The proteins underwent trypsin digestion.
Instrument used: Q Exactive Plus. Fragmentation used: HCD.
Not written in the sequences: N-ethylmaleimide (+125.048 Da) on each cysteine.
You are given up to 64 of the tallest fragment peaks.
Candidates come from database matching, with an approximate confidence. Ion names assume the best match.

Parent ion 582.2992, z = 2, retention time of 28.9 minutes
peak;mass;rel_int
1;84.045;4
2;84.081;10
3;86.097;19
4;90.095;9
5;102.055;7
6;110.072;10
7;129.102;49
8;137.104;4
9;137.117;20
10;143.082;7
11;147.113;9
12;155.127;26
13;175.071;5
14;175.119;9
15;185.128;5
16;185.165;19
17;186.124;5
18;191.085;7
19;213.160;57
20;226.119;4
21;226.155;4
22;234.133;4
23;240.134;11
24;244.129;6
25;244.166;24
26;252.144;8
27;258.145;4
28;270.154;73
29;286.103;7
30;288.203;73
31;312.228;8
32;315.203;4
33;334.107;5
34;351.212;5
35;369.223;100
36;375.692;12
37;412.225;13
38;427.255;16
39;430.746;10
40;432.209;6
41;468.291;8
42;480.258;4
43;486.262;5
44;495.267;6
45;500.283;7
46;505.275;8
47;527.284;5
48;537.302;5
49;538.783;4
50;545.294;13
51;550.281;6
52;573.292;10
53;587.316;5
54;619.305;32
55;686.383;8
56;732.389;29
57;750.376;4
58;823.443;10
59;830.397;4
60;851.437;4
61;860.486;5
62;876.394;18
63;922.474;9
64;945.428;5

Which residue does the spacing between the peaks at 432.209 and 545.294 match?
A residue mass of 113.084, that of leucine or isoleucine (L/I), matches the observed gap of 113.085.

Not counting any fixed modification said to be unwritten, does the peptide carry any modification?
No, nothing to report.

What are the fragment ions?
m/z 84.045: imm E-18
m/z 84.081: imm K-17
m/z 86.097: imm L/I
m/z 102.055: imm E
m/z 175.071: b2
m/z 175.119: y1
m/z 286.103: b3-18
m/z 288.203: y2
m/z 430.746: y7(2+)
m/z 432.209: b4
m/z 486.262: y8-18(2+)
m/z 495.267: y8(2+)
m/z 527.284: b5-18
m/z 538.783: y9(2+)
m/z 545.294: b5
m/z 573.292: precursor-18(2+)
m/z 619.305: y5
m/z 732.389: y6
m/z 860.486: y7
m/z 876.394: b8

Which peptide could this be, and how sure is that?
SSEKISEDLR
Confidence: very strong

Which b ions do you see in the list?
b2, b4, b5 and b8.